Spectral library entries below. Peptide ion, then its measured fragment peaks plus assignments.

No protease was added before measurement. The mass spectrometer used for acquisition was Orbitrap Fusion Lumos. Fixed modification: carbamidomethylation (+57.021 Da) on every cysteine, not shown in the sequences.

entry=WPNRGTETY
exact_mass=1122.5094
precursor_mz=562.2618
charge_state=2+
# mz  Int. (%)  label
104.070  4
120.081  1
122.081  4
129.102  6
130.065  2
132.081  7
136.076  10  immonium Y
159.091  31  immonium W
165.054  4
170.060  26
173.128  3
182.081  17  y1
199.107  1
201.123  2
231.097  1  int(TE)
235.107  2
237.123  1
239.117  1
256.144  1  a2
263.138  8
265.117  2  y2-H2O
283.128  10  y2
328.161  1
378.685  2
403.683  1
412.685  3  b7-NH3^2
421.201  1  b7^2
481.165  2
511.755  1
539.750  2
553.315  1
553.813  9
655.314  7  int(PNRGTE)
695.324  3  b6-NH3
712.347  3  b6
738.352  3
756.358  6
779.454  1
795.353  1
796.362  2
807.341  2
813.404  3
821.450  2
824.366  11  b7-NH3
840.389  19  y7
843.427  3
854.400  1
897.419  1
906.502  2
907.409  7
914.448  3  a8
919.421  4  y8-H2O
924.430  3  b8-H2O
924.520  2
925.416  16  b8-NH3
937.435  100  y8
942.438  10  b8
975.403  2
992.440  10
1021.565  16
1088.480  5
1106.491  4
1123.514  11  parent
1450.673  2
Probability correct: 99%

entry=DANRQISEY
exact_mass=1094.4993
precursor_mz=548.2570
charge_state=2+
# mz  Int. (%)  label
102.055  5  immonium E
136.075  25  immonium Y
159.076  11  a2
165.054  20
171.076  2
175.071  2
182.081  54  y1
187.071  5  b2
189.087  14  int(SE-CO)
199.071  5  int(SE-H2O)
217.081  26  int(SE)
223.107  1
247.107  11
269.112  8
293.112  33  y2-H2O
311.123  3  y2
320.123  2
357.199  3
362.134  2
380.144  5  y3-H2O
398.154  4  y3
457.214  12  b4
474.240  2
555.335  2
557.277  8  a5
568.245  3  b5-NH3
581.314  3
583.330  2
585.272  42  b5
599.325  2
614.324  2
642.319  7
653.337  5
654.292  3
670.362  58  a6
681.331  3  b6-NH3
698.356  63  b6
710.357  2
713.393  8
728.366  3
729.358  1
741.389  15
750.351  6
755.380  3
757.393  12  a7
767.378  31  b7-H2O
783.334  3
785.388  60  b7
795.398  4  y6
798.377  2
799.406  2
800.421  3
810.408  4
828.419  13
868.418  5
884.424  3
886.435  33  a8
891.430  1  y7-H2O
896.416  10  b8-H2O
898.411  2
909.440  16  y7
914.430  100  b8
947.472  2
1059.487  2
Probability correct: 99%

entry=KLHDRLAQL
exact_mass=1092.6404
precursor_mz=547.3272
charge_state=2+
# mz  Int. (%)  label
110.071  1  immonium H
129.102  8
242.149  2  y2-H2O
242.186  2  b2
243.133  1  y2-NH3
260.160  1  y2
379.244  2  b3
426.262  2
494.270  1  b4
538.320  3  parent-H2O^2
600.381  3  y5
715.408  10  y6
721.368  5
739.383  2
763.455  1  b6
806.501  2  a7
834.495  7  b7
835.438  4  y7-NH3
852.466  60  y7
934.554  2  a8
945.523  5  b8-NH3
948.525  1  y8-NH3
962.549  20  b8
965.550  21  y8
975.531  3
980.561  9
994.538  4
1047.623  2
1059.595  2
1076.619  13
1093.644  100  parent
Probability correct: 99%

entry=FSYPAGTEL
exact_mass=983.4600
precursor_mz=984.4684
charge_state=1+
# mz  Int. (%)  label
120.080  17  immonium F
136.075  68  immonium Y
141.065  7
141.102  21
159.076  5
169.097  38
207.112  5  a2
212.102  7
217.096  5
226.118  49  int(PAG)
231.097  8
233.127  7
235.107  11  b2
243.132  21  y2-H2O
243.145  5
256.128  6
261.122  17
261.143  10  y2
270.107  19  int(GTE-H2O)
282.144  11
283.140  6
288.118  10  int(GTE)
299.170  12
309.154  48
327.165  45  int(PAGT)
327.201  6
330.144  7
332.159  18  int(YPA)
341.144  11
345.190  5
346.139  7
355.197  7
359.155  7  int(AGTE)
362.190  6  y3
380.158  20
383.191  7
389.181  4  int(YPAG)
392.191  4
398.168  5  b3
401.178  6
401.204  22  y4-H2O
410.201  8
412.182  5
419.212  6  y4
420.186  12
428.211  12
438.196  30
454.229  6
456.207  46  int(PAGTE)
472.244  10
474.217  12
495.223  8  b4
500.234  8
541.239  4
541.297  5
551.282  8
563.193  6
569.291  47  y6-H2O
587.301  100  y6
619.268  7
661.250  5
732.356  4  y7-H2O
750.364  17  y7
758.308  5
Probability correct: 99%

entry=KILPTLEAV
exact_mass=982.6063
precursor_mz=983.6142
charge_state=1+
# mz  Int. (%)  label
129.102  14
171.112  7  y2-H2O
181.097  22
181.133  6
183.148  5
189.123  6  y2
197.164  34
199.107  27
211.143  6
214.191  6  a2
215.138  12
224.175  7
243.133  18
284.196  4
294.180  45  int(LPT-H2O)
300.154  5  y3-H2O
312.191  56  int(LPT)
314.170  16  int(LEA)
318.164  4  y3
327.274  15  a3
337.258  17
338.242  7
344.180  12  int(TLE)
355.269  28  b3
381.175  5
395.226  5
395.264  6
397.279  8
407.264  8
413.238  21  y4-H2O
415.217  8  int(TLEA)
423.223  8
423.331  5
425.274  14  int(ILPT)
431.247  7  y4
441.233  100  int(PTLE)
484.276  13
494.259  15
512.270  64  int(PTLEA)
525.374  7  a5
526.322  8
530.280  7
535.359  7  b5-H2O
536.306  4
553.368  13  b5
554.316  25
611.337  12  y6-H2O
625.354  15
629.348  96  y6
638.459  13  a6
648.442  10  b6-H2O
654.419  6
666.453  20  b6
682.411  7
742.432  28  y7
753.453  6
767.498  12  a7
777.484  5  b7-H2O
795.495  25  b7
838.535  10  a8
848.519  5  b8-H2O
866.532  21  b8
884.544  7
965.603  8  parent-H2O
Probability correct: 99%